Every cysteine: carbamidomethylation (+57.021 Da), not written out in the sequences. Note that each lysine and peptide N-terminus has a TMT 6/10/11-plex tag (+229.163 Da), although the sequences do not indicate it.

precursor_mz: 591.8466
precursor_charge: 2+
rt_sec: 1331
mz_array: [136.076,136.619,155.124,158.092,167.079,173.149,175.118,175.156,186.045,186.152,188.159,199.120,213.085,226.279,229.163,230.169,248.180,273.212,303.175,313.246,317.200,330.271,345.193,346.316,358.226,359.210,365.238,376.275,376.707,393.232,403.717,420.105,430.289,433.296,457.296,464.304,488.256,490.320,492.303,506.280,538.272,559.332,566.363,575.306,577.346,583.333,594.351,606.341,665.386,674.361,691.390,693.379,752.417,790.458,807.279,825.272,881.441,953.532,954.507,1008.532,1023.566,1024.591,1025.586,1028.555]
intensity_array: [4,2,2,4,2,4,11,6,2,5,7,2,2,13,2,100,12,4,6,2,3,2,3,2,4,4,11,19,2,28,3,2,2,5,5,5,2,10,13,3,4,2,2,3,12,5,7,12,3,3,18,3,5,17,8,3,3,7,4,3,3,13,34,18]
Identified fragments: 376.275 [y1], 433.296 [y2], 490.320 [y3], 577.346 [y4], 691.390 [y5], 790.458 [y6], 393.232 [b1], 492.303 [b2], 606.341 [b3], 693.379 [b4], 559.332 [y4-H2O], 674.361 [y5-NH3], 365.238 [a1], 464.304 [a2], 583.333 [prec-NH3 2+], 136.076 [Imm-Y], 230.169 [tag ion]
Possible peptides:
  YVNSGGK (high)
Modifications: only the fixed ones
Error: -2.0 ppm
Bond coverage: 6 of 6
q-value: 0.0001
Protein match: Zinc finger ZZ-type and EF-hand domain-containing protein 1 (ZZEF1, O43149)
Organism: Homo sapiens
Observed mass: 1181.679 Da
Order not fixed by the main ion series: none

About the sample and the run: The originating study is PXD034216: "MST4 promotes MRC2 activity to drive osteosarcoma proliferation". The sample material stems from Homo sapiens. Sample conditions: strain: SaOS-2; material: osteosarcoma cells; tmt mix: MST4 overexpression and empty vector control, three replicates each. The proteins were cleaved with trypsin. How were the spectra acquired? On Orbitrap Fusion, using HCD.